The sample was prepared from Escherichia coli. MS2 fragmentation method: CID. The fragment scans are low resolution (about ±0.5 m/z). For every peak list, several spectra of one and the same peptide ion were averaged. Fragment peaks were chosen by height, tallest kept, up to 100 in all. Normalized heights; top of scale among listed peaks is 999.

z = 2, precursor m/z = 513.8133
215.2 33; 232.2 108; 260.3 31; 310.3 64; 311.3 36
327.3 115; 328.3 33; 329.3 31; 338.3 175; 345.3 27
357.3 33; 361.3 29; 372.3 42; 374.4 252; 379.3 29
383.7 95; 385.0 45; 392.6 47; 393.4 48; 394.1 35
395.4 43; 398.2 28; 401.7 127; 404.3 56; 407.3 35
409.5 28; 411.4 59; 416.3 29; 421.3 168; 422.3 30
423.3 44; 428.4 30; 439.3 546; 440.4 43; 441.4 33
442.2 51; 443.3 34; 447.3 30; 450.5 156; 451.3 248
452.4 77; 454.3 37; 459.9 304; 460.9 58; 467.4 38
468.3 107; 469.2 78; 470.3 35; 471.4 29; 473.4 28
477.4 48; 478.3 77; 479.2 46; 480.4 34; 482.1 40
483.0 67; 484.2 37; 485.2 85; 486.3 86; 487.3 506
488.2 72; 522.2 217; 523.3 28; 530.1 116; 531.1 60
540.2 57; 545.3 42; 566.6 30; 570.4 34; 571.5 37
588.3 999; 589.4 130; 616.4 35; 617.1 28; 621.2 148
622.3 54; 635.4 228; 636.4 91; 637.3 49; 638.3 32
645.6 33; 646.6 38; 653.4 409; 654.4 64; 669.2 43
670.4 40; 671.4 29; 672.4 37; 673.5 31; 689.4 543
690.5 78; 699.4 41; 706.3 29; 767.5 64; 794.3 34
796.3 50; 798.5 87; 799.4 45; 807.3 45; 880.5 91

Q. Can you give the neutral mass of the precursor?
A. 1025.612 Da, found by subtracting 1.00728 from the m/z and multiplying the difference by 2.

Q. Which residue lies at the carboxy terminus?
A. K = lysine.

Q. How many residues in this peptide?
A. Its length is 9 residues.

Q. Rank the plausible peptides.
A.
1. E[-18.0106]LLTTLNLK (99%)

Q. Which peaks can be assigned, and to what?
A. y5 588.3, b4 439.3, y6 689.4, y4 487.3, b6 653.4, y3 374.4, b6-H2O 635.4, b5-H2O 522.2, b3 338.3, b4-H2O 421.3, y5 iso1 589.4, y7 2+ 401.7, b6-H2O iso1 636.4, b8 880.5, y6 iso1 690.5, y4 iso1 488.2, b6 iso1 654.4, a3 310.3, b7 767.5, b4 iso1 440.4, y6-NH3 672.4, y5-H2O 570.4, b4-H2O iso1 422.3, b5-H2O iso1 523.3

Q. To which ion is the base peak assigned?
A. The peak at m/z 588.3 is assigned to y5, which represents the last 5 residues (TLNLK), charge 1+.